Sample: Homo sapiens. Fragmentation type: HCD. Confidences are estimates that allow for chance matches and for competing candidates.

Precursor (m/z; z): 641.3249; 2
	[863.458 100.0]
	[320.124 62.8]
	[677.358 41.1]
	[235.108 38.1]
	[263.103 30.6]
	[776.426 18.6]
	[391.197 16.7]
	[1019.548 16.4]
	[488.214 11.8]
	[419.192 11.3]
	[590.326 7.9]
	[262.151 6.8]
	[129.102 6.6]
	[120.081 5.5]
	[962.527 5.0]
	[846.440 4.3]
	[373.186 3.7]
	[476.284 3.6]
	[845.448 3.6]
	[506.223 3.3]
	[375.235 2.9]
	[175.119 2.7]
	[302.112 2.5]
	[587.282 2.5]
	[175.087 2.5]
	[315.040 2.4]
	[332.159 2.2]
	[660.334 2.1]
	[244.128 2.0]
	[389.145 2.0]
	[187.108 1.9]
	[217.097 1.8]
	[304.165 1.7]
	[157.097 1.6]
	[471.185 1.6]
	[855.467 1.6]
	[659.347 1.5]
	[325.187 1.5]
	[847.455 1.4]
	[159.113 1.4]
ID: DFGVSVSNTISR
Posterior probability: 99%
Modifications: none; Elemental formula: C54H88N16O20; Intensity explained: 95%; Protein match: Exostosin-2 (EXT2, Q93063); Residues: 117-128; Species: Homo sapiens; Observed mass: 1280.635 Da; Order not shown by the fragments: D1-F2
Marked peaks:
mz,ion
120.081,imm(F)
129.102,int. GV-28
157.097,int. GV
159.113,int. VS-28
175.119,y1
187.108,int. VS
235.108,a2
244.128,int. GVS
262.151,y2
263.103,b2
302.112,b3-18
304.165,int. FGV
320.124,b3
375.235,y3
391.197,a4
419.192,b4
476.284,y4
488.214,b5-18
506.223,b5
587.282,b6-18
590.326,y5
659.347,y6-18
660.334,y6-17
677.358,y6
776.426,y7
845.448,y8-18
846.440,y8-17
863.458,y8
962.527,y9
1019.548,y10